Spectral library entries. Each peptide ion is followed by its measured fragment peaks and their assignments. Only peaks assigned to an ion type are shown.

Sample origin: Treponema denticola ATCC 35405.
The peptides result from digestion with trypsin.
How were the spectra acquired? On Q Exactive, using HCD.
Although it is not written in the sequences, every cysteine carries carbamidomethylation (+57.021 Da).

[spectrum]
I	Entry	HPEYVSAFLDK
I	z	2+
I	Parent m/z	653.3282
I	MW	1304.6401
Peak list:
[120.081, 952] <imm. F>;[129.102, 663] <y1-H2O>
[130.086, 540] <y1-NH3>;[136.075, 192] <imm. Y>
[147.113, 629] <y1>;[159.077, 23] <internal-SA>
[191.118, 25] <internal-AF-CO>;[199.108, 356] <internal-PE-CO>
[201.124, 55] <internal-LD-CO>;[209.092, 74] <internal-PE-H2O>
[217.109, 26] <b2-H2O>;[219.114, 50] <internal-AF>
[227.103, 619] <internal-PE>;[229.118, 47] <internal-LD>
[233.165, 112] <internal-FL-CO>;[235.119, 999] <b2>
[240.135, 61] <internal-VSA-H2O>;[244.129, 178] <y2-H2O>
[245.113, 84] <y2-NH3>;[258.145, 24] <internal-VSA>
[261.160, 28] <internal-FL>;[262.140, 823] <y2>
[265.118, 56] <internal-EY-CO>;[293.113, 58] <internal-EY>
[306.145, 151] <internal-SAF>;[346.151, 967] <b3-H2O>
[348.161, 67] <b6-H2O 2+>;[350.173, 24] <internal-YVS>
[357.214, 28] <y3-H2O>;[364.161, 52] <b3>
[375.224, 271] <y3>;[376.187, 59] <internal-FLD>
[390.166, 464] <internal-PEY>;[419.231, 52] <internal-SAFL>
[489.235, 138] <internal-PEYV>;[509.216, 55] <b4-H2O>
[522.294, 231] <y4>;[527.225, 68] <b4>
[576.268, 24] <internal-PEYVS>;[593.331, 117] <y5>
[598.302, 26] <a5>;[608.284, 73] <b5-H2O>
[626.290, 97] <b5>;[644.323, 80] <precursor-H2O 2+>
[647.308, 98] <internal-PEYVSA>;[680.362, 263] <y6>
[695.313, 169] <b6-H2O>;[713.329, 33] <b6>
[756.367, 61] <a7>;[766.354, 392] <b7-H2O>
[779.433, 135] <y7>;[784.365, 176] <b7>
[913.422, 337] <b8-H2O>;[931.431, 152] <b8>
[942.496, 213] <y8>;[1026.509, 51] <b9-H2O>
[1071.540, 131] <y9>;[1168.592, 98] <y10>
Est. probability: 99%